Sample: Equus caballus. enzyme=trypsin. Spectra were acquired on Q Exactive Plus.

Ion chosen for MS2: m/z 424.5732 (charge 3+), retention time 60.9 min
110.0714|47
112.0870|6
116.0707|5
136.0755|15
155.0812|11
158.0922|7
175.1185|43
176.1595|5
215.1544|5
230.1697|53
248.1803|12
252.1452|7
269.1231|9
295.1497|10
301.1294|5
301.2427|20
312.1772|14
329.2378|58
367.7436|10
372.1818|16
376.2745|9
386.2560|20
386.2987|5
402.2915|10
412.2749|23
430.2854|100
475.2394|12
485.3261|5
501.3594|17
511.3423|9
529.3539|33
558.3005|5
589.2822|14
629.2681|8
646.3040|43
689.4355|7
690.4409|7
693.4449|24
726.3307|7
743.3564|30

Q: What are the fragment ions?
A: y1 175.1185; y2 312.1772; y3 475.2394; y4 589.2822; y5 646.3040; y6 743.3564; y6^2 372.1818; b1 329.2378; b2 430.2854; b3 529.3539; y1-NH3 158.0922; y6-NH3 726.3307; b2-H2O 412.2749; b3-H2O 511.3423; a1 301.2427; a2 402.2915; a3 501.3594; internal PG 155.0812; internal PGN 269.1231; internal YH 301.1294; Imm-H 110.0714; Imm-R-NH3 112.0870; Imm-Y 136.0755; intact tag 230.1697

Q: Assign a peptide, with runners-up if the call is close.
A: (+229.16)-VTVPGNYHR, 99%

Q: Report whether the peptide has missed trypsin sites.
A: No.